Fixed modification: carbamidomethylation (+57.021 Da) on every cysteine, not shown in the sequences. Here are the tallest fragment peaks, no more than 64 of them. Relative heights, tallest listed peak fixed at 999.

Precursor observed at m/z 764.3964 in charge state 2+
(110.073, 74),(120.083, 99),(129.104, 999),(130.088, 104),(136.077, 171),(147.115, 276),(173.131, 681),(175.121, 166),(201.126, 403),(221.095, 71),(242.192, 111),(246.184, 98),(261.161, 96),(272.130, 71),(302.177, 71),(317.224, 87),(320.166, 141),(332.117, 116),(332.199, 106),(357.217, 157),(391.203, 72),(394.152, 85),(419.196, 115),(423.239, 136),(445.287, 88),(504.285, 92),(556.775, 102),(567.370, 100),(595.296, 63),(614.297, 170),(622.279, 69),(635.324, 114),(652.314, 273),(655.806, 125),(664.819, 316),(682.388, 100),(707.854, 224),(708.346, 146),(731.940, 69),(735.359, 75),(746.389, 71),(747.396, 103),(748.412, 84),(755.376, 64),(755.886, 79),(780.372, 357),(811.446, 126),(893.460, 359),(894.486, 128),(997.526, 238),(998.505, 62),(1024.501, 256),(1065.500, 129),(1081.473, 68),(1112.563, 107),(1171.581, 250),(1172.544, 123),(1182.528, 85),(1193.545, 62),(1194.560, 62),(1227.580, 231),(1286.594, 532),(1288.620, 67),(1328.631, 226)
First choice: IKDFMIQGGDFTR - confident, 99%
Modified residues: none
Chemical formula: C68H106N18O20S
Mass error: +15.1 ppm
Cleavages seen: 10 of 12
Source protein: Peptidyl-prolyl cis-trans isomerase B (PPIB, P23284)
Location: 97-109
Protein's organism: Homo sapiens
Termini: one end was not made by the enzyme
Order not fixed by the main ion series: G9-D10, F11-T12
Identified fragments: y1 (175.121) | y3 (423.239) | y5 (595.296) | y6 (652.314) | y7 (780.372) | y8 (893.460) | y9 (1024.501) | y10 (1171.581) | y11 (1286.594) | y12^2 (707.854) | b2 (242.192) | b3 (357.217) | b4 (504.285) | b5 (635.324) | b6 (748.412) | prec-H2O^2 (755.376) | prec-NH3^2 (755.886) | internal-KDF (391.203) | immonium F (120.083)

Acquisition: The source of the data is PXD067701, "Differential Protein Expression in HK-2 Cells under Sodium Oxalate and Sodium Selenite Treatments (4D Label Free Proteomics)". Sample from Homo sapiens. Sample conditions: strain: HK-2; material: cells. Protease for the digest: trypsin. Acquired on Q Exactive with HCD.